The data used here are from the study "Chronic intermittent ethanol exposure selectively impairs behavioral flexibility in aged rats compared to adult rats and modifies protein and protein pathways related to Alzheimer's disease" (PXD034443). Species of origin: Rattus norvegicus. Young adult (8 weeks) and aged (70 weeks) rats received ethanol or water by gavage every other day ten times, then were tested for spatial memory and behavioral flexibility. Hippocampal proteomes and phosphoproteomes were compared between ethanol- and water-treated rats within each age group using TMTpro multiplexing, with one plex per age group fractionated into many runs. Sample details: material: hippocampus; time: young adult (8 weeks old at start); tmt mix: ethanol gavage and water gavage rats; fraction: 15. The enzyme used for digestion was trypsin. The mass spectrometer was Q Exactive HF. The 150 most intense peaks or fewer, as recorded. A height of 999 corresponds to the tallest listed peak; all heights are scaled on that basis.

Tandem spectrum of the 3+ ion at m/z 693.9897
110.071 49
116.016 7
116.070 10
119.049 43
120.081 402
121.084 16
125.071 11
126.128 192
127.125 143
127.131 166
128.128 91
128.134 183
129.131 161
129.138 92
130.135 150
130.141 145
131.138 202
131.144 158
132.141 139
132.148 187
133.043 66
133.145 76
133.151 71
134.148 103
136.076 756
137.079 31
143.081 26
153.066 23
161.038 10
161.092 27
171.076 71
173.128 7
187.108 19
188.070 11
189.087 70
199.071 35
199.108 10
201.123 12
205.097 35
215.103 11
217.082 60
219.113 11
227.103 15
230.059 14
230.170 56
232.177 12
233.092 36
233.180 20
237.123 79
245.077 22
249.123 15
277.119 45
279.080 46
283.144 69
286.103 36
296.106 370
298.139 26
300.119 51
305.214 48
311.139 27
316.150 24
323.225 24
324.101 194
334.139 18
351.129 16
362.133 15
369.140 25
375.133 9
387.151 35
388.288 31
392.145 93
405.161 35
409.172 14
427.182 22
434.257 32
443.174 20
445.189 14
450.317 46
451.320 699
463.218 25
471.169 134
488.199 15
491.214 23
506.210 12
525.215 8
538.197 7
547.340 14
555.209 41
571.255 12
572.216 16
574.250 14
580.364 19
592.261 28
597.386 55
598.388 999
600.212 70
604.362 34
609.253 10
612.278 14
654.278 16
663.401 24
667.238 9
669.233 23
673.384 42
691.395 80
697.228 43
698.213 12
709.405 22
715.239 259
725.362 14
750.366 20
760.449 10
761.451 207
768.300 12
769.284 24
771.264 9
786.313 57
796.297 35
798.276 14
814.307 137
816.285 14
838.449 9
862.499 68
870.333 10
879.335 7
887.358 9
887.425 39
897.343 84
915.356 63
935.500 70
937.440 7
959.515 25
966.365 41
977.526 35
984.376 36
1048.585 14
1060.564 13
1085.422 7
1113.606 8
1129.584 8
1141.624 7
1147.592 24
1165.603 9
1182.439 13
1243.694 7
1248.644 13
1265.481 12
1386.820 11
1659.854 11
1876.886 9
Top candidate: C[Carbamidomethyl]YFEDVTSTDTYFK[TMTpro]
Conf.: 0.99
Competing matches: none
PTMs: carbamidomethylation on C1 and a TMTpro tag on K14
Formula: C88[13C]7H135N17[15N]2O31S
Mass error: +0.2 ppm
Intensity explained: 82%
Bond coverage: 11 of 13
Protein match: Synaptic vesicle glycoprotein 2B (Sv2b, Q63564)
Protein positions: 477-490
Taxon: Rattus norvegicus
Precursor neutral mass: 2078.947 Da
Order not fixed by the main ion series: C1-Y2, S8-T9
Peaks accounted for: 120.081 immonium F | 121.084 immonium F M+1 | 126.128 tag reporter | 127.125 tag reporter | 127.131 tag reporter | 128.128 tag reporter | 128.134 tag reporter | 129.131 tag reporter | 129.138 tag reporter | 130.135 tag reporter | 130.141 tag reporter | 131.138 tag reporter | 131.144 tag reporter | 132.141 tag reporter | 132.148 tag reporter | 133.043 immonium C(cam) | 133.145 tag reporter | 133.151 tag reporter | 134.148 tag reporter | 136.076 immonium Y | 137.079 immonium Y M+1 | 161.092 internal TS-CO | 171.076 internal TS-H2O | 173.128 internal VT-CO | 187.108 internal DV-CO | 189.087 internal TS | 199.071 internal TD-H2O | 201.123 internal VT | 215.103 internal DV | 217.082 internal TD | 245.077 internal ED | 249.123 internal FE-CO | 277.119 internal FE | 283.144 internal YF-CO | 296.106 a2 | 298.139 internal DVT-H2O | 305.214 tag ion | 311.139 internal YF | 316.150 internal DVT | 324.101 b2 | 392.145 internal FED | 405.161 internal TSTD | 443.174 a3 | 445.189 internal EDVT | 451.320 y1 | 471.169 b3 | 491.214 internal FEDV | 555.209 internal YFED | 572.216 a4 | 598.388 y2 | 600.212 b4 | 697.228 b5-H2O | 715.239 b5 | 761.451 y3 | 786.313 a6 | 796.297 b6-H2O | 814.307 b6 | 862.499 y4 | 887.358 a7 | 897.343 b7-H2O | 915.356 b7 | 959.515 y5-H2O | 977.526 y5 | 984.376 b8-H2O | 1060.564 y6-H2O | 1085.422 b9-H2O | 1147.592 y7-H2O | 1165.603 y7 | 1248.644 y8-H2O